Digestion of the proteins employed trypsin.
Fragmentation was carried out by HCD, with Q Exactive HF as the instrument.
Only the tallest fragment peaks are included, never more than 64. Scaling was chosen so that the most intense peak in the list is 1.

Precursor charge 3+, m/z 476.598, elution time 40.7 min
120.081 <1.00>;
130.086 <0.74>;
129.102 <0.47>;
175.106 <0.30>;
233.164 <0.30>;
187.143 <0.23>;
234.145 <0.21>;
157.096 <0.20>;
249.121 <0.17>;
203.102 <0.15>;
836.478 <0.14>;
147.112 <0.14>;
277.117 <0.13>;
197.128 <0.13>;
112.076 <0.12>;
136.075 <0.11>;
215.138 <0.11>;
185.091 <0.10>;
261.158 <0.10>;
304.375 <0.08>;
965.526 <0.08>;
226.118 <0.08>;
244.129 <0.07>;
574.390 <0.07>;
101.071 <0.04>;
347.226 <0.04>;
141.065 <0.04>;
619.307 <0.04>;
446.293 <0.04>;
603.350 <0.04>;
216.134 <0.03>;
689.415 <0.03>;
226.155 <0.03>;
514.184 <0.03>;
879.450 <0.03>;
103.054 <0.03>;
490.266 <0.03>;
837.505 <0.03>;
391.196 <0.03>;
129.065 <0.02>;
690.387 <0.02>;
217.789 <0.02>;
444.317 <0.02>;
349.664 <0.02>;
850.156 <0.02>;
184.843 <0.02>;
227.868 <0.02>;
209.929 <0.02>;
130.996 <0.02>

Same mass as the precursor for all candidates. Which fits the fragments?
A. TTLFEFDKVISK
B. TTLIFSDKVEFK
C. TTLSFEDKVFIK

The answer is A.

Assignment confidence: near certain, 99%
Peak labels: immonium F at 120.081; y1-H2O at 129.102; y1-NH3 at 130.086; y1 at 147.112; a2 at 175.106; b2-H2O at 185.091; b2 at 203.102; y4-NH3 2+ at 215.138; y2-H2O at 216.134; internal-LF-CO at 233.164; y2 at 234.145; internal-DK at 244.129; internal-FE-CO at 249.121; internal-LF at 261.158; internal-FE at 277.117; y3 at 347.226; internal-FDK at 391.196; y4 at 446.293; internal-FDKV at 490.266; y5 at 574.390; y6 at 689.415; y7 at 836.478; y8 at 965.526